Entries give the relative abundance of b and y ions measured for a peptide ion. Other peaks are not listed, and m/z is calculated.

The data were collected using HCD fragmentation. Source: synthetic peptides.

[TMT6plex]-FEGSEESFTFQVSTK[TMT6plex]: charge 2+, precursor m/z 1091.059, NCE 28
376.276 559 (y1),
377.239 400 (b1),
477.323 410 (y2),
506.281 649 (b2),
563.303 160 (b3),
564.355 999 (y3),
650.335 150 (b4),
663.424 430 (y4),
779.377 310 (b5),
791.482 350 (y5),
908.420 450 (b6),
938.551 280 (y6),
995.452 200 (b7),
1039.599 280 (y7),
1142.520 280 (b8),
1243.568 170 (b9),
1273.699 180 (y9),
1390.636 140 (b10),
1402.742 120 (y10),
1518.695 150 (b11),
1531.784 40 (y11),
1617.763 130 (b12),
1675.838 110 (y13),
1805.843 80 (b14)

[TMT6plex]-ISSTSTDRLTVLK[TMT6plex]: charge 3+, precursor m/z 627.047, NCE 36
343.254 440 (b1),
376.276 649 (y1),
430.286 120 (b2),
479.834 999 (y6(2+)),
489.360 699 (y2),
517.318 100 (b3),
537.348 60 (y7(2+)),
539.291 380 (b8(2+)),
588.428 360 (y3),
618.366 180 (b4),
631.388 50 (y9(2+)),
646.356 60 (b10(2+)),
681.911 80 (y10(2+)),
689.476 490 (y4),
695.891 90 (b11(2+)),
705.398 200 (b5),
725.427 110 (y11(2+)),
752.433 140 (b12(2+)),
768.943 699 (y12(2+)),
802.560 380 (y5),
806.446 130 (b6),
921.473 539 (b7),
958.661 30 (y6)

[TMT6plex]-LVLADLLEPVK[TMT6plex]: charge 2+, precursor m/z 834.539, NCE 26
343.254 380 (b1),
376.276 919 (y1),
442.323 380 (b2),
555.407 500 (b3),
572.397 999 (y3),
626.444 360 (b4),
701.440 170 (y4),
741.471 769 (b5),
814.524 200 (y5),
854.555 240 (b6),
927.608 609 (y6),
967.639 170 (b7),
1042.635 150 (y7),
1096.682 659 (b8),
1113.672 400 (y8),
1226.756 180 (y9),
1292.803 310 (b10),
1325.824 210 (y10)

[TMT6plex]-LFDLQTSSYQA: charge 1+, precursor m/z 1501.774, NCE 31
343.254 110 (b1),
490.323 110 (b2),
605.350 999 (b3),
718.434 330 (b4),
846.492 669 (b5),
947.540 280 (b6),
1034.572 270 (b7),
1121.604 250 (b8),
1284.667 170 (b9),
1412.726 190 (b10)